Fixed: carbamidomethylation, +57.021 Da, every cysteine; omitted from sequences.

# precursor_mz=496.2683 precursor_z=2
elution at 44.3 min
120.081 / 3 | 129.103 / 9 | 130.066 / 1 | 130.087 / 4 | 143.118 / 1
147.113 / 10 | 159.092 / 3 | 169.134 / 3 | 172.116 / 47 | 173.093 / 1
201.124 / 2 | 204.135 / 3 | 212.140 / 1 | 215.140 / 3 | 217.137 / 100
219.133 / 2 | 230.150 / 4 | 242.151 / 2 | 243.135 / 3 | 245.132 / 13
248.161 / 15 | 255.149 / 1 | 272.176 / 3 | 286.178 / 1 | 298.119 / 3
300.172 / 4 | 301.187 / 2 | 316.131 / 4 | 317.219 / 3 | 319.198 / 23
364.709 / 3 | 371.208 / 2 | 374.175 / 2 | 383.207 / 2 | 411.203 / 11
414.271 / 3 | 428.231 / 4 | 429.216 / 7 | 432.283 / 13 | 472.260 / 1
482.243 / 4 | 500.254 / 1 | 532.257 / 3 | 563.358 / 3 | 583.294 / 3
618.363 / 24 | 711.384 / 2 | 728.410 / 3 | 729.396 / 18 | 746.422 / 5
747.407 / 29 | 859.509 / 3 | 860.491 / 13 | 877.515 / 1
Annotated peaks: 147.113 is y1, 248.161 is y2, 319.198 is y3, 432.283 is y4, 618.363 is y5, 747.407 is y6, 860.491 is y7, 245.132 is b2, 374.175 is b3, 129.103 is y1-H2O, 130.087 is y1-NH3, 230.150 is y2-H2O, 301.187 is y3-H2O, 414.271 is y4-H2O, 729.396 is y6-H2O, 217.137 is a2, 173.093 is int. AT, 215.140 is int. LQ[+0.9840]-CO, 243.135 is int. LQ[+0.9840], 272.176 is int. WL-CO, 286.178 is int. LAT, 300.172 is int. WL, 316.131 is int. Q[+0.9840]W, 371.208 is int. WLA, 429.216 is int. LQ[+0.9840]W, 472.260 is int. WLAT, 500.254 is int. Q[+0.9840]WLA, 159.092 is imm W
Match: MLQ[+0.9840]WLATK
Reliability: 99%
Elemental formula: C46H74N10O12S | Monoisotopic mass: 990.5208 Da | Precursor mass error: +1.2 ppm | Matched intensity: 73% | Residues the ladder does not order: none

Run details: Source organism: Homo sapiens. Cleavage enzyme: trypsin. Fragmented by HCD.